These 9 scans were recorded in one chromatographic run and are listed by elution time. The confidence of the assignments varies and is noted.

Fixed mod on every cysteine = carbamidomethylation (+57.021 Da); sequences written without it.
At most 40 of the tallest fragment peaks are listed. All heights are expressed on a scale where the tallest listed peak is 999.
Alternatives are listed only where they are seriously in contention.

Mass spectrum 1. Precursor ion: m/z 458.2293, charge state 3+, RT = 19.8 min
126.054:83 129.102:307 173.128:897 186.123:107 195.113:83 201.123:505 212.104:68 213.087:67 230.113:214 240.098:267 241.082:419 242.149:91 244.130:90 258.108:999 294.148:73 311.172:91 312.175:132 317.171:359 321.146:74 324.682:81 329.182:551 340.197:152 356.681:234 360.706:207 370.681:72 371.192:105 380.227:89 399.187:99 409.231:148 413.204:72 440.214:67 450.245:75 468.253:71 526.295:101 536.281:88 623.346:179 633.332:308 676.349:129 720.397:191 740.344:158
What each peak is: 294.148: y2, 536.281: y5, 633.332: y6, 317.171: y6^2, 186.123: b2, 321.146: b7^2, 740.344: b8, 370.681: b8^2, 676.349: b8-64
Assignment: GKGM(ox)HGGVPGGKQF
Match confidence: 90%
Monoisotopic mass: 1371.6718 Da
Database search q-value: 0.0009
Order not shown by the fragments: G1-K2, G3-G7, G10-K12, Q13-F14

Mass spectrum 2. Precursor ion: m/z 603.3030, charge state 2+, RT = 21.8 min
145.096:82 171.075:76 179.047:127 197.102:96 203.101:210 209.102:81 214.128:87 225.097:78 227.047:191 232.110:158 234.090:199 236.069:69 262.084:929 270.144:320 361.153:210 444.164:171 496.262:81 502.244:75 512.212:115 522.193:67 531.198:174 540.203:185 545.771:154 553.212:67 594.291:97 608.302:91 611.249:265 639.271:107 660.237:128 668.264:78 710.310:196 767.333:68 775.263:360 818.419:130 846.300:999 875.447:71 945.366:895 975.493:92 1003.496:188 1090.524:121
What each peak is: 203.101: y2, 214.128: b2, 496.262: b5, 818.419: b8, 875.447: b9, 1003.496: b10, 502.244: b10^2, 1090.524: b11, 545.771: b11^2, 197.102: b2-17, 594.291: precursor-18^2
Assignment: GRPQGPPQGQSP
Match confidence: 99%
Monoisotopic mass: 1204.5949 Da
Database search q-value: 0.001
Order not shown by the fragments: G1-R2, P3-G5, P6-Q8
Probable second peptide in the scan: TCVADESHAGC, 2+, precursor 603.73. Ions: 179.047: y1, 236.069: y2, 262.084: b2, 361.153: b3, 444.164: y4, 531.198: y5, 660.237: y6, 775.263: y7, 846.300: y8, 945.366: y9

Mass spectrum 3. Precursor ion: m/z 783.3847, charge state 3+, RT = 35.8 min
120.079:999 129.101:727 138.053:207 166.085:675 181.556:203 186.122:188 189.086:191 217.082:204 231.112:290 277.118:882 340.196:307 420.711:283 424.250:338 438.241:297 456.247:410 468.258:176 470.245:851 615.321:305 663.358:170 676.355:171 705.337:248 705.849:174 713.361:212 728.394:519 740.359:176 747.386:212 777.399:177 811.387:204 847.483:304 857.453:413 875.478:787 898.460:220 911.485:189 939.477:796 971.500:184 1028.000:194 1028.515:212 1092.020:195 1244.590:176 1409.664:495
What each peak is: 166.085: y1, 1409.664: y13, 705.337: y13^2, 420.711: b9^2, 939.477: b10, 470.245: b10^2, 777.399: b16^2, 898.460: b18^2, 1092.020: b22^2, 277.118: y2-18, 120.079: b3-18^2, 875.478: b10-64, 911.485: a10, 186.122: int GK, 189.086: int SE-28, 217.082: int SE, 340.196: int PGGK, 615.321: int PGGKQF
Assignment: KAGKGM(ox)HGGVPGGKQFIENGSEF
Match confidence: 60%

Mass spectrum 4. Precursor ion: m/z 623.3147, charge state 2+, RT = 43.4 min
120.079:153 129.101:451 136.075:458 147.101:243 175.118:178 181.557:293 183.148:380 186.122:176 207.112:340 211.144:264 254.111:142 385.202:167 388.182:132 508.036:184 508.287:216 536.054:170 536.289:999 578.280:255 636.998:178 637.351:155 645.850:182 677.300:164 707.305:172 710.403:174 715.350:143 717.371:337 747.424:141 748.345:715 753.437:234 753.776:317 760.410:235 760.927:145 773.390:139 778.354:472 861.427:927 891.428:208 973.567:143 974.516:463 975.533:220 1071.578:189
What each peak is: 677.300: y6, 748.345: y7, 861.427: y8, 974.516: y9, 1071.578: y10, 536.289: y10^2, 385.202: b4, 254.111: b3-18
Assignment: SSPLIARVCDGA
Match confidence: 90%
Monoisotopic mass: 1244.6183 Da
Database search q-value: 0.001
Order not shown by the fragments: R7-A12

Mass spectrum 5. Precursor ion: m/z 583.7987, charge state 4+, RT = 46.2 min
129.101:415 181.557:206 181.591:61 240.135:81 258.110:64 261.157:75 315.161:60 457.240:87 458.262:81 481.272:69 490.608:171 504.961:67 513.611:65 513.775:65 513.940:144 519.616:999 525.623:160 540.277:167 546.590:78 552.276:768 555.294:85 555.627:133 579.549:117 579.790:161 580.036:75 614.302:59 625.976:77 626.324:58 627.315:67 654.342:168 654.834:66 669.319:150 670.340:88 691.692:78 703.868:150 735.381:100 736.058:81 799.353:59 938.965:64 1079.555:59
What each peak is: 261.157: y2, 1079.555: y9, 540.277: y9^2, 654.342: y11^2, 703.868: y12^2, 555.294: y14^3, 625.976: y16^3, 315.161: b3, 457.240: b5, 669.319: b7, 627.315: b12^2, 129.101: y1-18, 614.302: y5-18, 579.549: precursor-17^4, 240.135: int AAP, 258.110: int ADA, 555.627: y14^3 13C
Assignment: KADAAPDEKVLDSGFREIENK
Match confidence: 90%
Monoisotopic mass: 2331.1707 Da
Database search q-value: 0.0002
Order not shown by the fragments: K1-D3, P6-D7, E8-K9, L11-D12, S13-E19, N20-K21

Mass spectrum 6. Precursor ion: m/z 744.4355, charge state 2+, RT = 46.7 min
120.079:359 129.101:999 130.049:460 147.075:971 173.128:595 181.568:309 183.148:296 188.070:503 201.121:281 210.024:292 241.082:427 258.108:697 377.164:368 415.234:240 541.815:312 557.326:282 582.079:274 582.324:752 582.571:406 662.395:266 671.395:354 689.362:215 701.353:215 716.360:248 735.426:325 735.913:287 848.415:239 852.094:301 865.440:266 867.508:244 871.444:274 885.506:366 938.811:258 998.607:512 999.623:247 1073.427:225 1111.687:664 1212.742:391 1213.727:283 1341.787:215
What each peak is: 147.075: y1, 377.164: y3, 557.326: b5, 998.607: b9, 1111.687: b10, 1212.742: b11, 1341.787: b12, 671.395: b12^2, 130.049: y1-17, 258.108: y2-18, 867.508: b8-18, 662.395: b12-18^2, 735.426: precursor-18^2, 735.913: precursor-17^2
Assignment: KSIVEKSILLTEQ
Match confidence: 90%
Monoisotopic mass: 1486.8607 Da
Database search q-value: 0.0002
Order not shown by the fragments: K1-E5, K6-L9

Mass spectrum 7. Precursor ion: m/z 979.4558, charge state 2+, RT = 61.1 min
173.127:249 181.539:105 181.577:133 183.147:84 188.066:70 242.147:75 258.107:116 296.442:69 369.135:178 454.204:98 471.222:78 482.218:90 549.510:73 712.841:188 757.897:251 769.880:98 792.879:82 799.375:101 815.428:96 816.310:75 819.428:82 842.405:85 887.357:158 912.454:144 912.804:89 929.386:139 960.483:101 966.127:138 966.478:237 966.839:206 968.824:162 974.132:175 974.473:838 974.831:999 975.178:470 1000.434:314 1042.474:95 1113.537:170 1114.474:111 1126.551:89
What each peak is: 369.135: b3, 482.218: b4, 816.310: b7, 887.357: b8, 1000.434: b9, 1113.537: b10
Assignment: ACHLSCSALLQDNIADAV
Match confidence: 90%
Monoisotopic mass: 1956.9033 Da
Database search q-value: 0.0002
Order not shown by the fragments: A1-H3, S5-S7, Q11-V18

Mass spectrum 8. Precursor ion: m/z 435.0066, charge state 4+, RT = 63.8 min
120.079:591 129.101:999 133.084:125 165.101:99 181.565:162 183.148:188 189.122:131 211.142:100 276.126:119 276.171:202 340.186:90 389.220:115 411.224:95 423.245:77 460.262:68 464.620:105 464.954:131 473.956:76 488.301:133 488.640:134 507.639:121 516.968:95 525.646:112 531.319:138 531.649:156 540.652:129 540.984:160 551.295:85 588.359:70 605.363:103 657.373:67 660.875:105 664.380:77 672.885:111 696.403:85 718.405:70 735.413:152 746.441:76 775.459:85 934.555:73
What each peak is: 189.122: y2, 276.171: b2, 423.245: b3, 551.295: b4, 664.380: b5, 735.413: b6, 605.363: b10^2, 473.956: b12^3, 516.968: b13^3, 540.652: b14^3, 718.405: b6-17, 340.186: int PLE, 389.220: int FQL, 411.224: int APLE, 120.079: imm. F, 540.984: b14^3 13C
Assignment: FKFQLAKFKAPLEAV
Match confidence: 99%
Monoisotopic mass: 1736.0025 Da
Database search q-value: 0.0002
Order not shown by the fragments: F1-K2, K7-A10, P11-L12

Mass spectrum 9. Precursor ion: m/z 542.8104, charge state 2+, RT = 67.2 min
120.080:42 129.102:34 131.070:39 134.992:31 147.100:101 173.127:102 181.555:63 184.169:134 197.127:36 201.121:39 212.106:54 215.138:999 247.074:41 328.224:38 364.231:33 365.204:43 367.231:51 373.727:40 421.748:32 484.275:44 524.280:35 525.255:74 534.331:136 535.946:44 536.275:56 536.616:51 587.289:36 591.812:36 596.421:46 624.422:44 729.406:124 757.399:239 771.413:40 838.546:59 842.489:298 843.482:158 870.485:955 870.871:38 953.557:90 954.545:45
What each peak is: 215.138: y2, 328.224: y3, 838.546: y8, 247.074: b2, 587.289: b5, 757.399: b7, 870.485: b8, 484.275: b9^2, 197.127: y2-18, 729.406: a7, 842.489: a8
Assignment: MDALRGLLPV
Match confidence: 99%
Monoisotopic mass: 1083.6111 Da
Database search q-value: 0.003
Order not shown by the fragments: M1-D2, A3-R5, G6-L7

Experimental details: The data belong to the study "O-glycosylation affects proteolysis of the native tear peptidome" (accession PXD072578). Organism: Homo sapiens. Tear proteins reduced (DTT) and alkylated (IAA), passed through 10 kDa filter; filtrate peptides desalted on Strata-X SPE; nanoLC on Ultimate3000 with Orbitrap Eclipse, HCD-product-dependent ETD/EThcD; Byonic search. Protease: none. Mass spectrometer: Orbitrap Eclipse. Fragmentation method: HCD.